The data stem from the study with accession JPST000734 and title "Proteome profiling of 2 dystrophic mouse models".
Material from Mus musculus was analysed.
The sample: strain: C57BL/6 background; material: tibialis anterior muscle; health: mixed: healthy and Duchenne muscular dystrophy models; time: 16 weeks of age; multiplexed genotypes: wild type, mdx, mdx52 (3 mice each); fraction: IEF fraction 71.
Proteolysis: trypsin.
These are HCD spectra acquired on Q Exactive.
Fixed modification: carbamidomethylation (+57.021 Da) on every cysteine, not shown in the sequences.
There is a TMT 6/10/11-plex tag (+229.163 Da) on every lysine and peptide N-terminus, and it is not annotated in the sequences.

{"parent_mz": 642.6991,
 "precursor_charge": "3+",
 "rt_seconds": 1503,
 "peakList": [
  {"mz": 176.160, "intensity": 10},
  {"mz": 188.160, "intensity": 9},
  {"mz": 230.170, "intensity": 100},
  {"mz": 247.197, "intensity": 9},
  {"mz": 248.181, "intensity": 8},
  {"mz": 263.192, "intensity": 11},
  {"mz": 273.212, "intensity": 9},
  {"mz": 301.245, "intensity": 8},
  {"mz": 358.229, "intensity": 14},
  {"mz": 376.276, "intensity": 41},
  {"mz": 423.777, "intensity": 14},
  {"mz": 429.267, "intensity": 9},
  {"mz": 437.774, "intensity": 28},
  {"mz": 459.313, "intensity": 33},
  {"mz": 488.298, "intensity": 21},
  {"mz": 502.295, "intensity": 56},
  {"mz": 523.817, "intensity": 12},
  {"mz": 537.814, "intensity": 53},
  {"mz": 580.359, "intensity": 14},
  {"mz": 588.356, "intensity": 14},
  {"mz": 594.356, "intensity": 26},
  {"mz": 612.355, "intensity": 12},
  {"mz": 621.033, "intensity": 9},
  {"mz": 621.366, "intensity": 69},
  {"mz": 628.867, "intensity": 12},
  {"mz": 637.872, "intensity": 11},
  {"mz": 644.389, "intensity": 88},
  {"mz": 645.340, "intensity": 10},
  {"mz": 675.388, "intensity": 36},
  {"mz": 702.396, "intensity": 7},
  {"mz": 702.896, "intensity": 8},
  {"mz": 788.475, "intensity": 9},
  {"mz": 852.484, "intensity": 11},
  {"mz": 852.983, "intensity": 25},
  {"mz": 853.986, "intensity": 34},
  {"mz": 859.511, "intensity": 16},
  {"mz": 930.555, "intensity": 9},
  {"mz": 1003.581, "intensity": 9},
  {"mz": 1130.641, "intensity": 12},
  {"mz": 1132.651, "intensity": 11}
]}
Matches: {"AKSEEALSEM(+15.99)K": 0.99}
PTMs: oxidation on M10
Formula: C74[13C]12H147N16[15N]3O27S
Monoisotopic mass: 1925.0748 Da
Mass error: +0.3 ppm
Share of listed intensity explained: 60%
Cleavages seen: 7 of 10
Protein match: Ankycorbin (Rai14, Q9EP71)
Species: Mus musculus
Neutral mass: 1925.075 Da
Explained peaks:
230.170,whole tag
273.212,a1
376.276,y1
437.774,b4++
459.313,y2-CH4SO
502.295,b5++
537.814,b6++
588.356,y3-CH4SO
594.356,b7++
621.366,parent-CH4SO+++
628.867,b8-H2O++
637.872,b8++
675.388,y4-CH4SO
702.396,b9++
702.896,b9++ 13C
788.475,y5-CH4SO
859.511,y6-CH4SO
1003.581,b5